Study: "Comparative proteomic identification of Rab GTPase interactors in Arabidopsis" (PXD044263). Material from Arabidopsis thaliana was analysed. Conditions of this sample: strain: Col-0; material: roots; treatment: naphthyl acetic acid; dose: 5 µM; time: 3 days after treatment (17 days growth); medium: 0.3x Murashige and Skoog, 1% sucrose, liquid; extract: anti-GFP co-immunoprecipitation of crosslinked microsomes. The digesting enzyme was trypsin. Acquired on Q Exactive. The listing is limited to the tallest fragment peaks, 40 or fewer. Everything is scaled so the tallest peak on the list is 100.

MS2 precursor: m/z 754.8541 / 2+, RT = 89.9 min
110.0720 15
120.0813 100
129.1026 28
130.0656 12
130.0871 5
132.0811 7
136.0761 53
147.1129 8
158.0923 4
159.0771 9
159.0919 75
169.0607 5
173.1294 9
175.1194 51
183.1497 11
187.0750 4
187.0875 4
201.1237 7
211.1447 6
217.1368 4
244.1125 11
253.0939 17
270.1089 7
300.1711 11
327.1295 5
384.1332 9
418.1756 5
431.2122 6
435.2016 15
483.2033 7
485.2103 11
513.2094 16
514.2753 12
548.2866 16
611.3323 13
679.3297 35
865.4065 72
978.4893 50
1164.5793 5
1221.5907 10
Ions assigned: 158.09 = y1-NH3; 159.08 = a2; 159.09 = imm(W); 169.06 = b2-H2O; 175.12 = y1; 187.08 = b2; 270.11 = b3-H2O; 300.17 = internal-WL; 327.13 = b4-H2O; 418.18 = y3-NH3; 431.21 = internal-LWM; 435.20 = y3; 513.21 = b5-H2O; 548.29 = y4; 679.33 = y5; 865.41 = y6; 978.49 = y7; 1164.58 = y8; 1221.59 = y9
Possible identities:
* EGTGWLWMIMER (99%)
Explained intensity: 53% | Bonds covered: 9 of 11 | Source protein: NADH dehydrogenase [ubiquinone] flavoprotein 1, mitochondrial (At5g08530, Q9FNN5) | Location: 410-421 | Protein's organism: Arabidopsis thaliana | Observed mass: 1507.694 Da | Order not fixed by the main ion series: E1-G2, M10-E11